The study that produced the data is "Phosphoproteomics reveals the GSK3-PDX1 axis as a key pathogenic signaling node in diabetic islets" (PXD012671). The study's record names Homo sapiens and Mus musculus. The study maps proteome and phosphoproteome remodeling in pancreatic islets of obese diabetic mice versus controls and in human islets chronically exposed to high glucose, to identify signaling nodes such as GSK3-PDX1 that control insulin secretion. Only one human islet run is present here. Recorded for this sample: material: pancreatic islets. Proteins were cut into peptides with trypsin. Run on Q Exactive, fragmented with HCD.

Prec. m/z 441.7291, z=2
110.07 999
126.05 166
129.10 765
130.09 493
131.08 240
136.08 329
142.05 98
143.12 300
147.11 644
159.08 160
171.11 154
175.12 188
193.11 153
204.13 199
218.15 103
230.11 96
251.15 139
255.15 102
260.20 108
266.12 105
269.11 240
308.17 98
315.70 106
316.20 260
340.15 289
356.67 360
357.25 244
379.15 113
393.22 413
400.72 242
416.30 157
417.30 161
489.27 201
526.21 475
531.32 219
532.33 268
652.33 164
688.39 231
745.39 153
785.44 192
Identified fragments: 110.07 -> Imm-H; 129.10 -> y1-H2O; 147.11 -> y1; 130.09 -> y1-NH3; 526.21 -> b4; 357.25 -> y3; 269.11 -> b2; 745.39 -> y6; 379.15 -> b3-H2O; 260.20 -> y2
Best match: HMQEPLK, firm
Precursor mass error: +0.8 ppm | Explained intensity: 42% | From protein: Microtubule-associated protein 1A (MAP1A, P78559) | Order not fixed by the main ion series: Q3-E4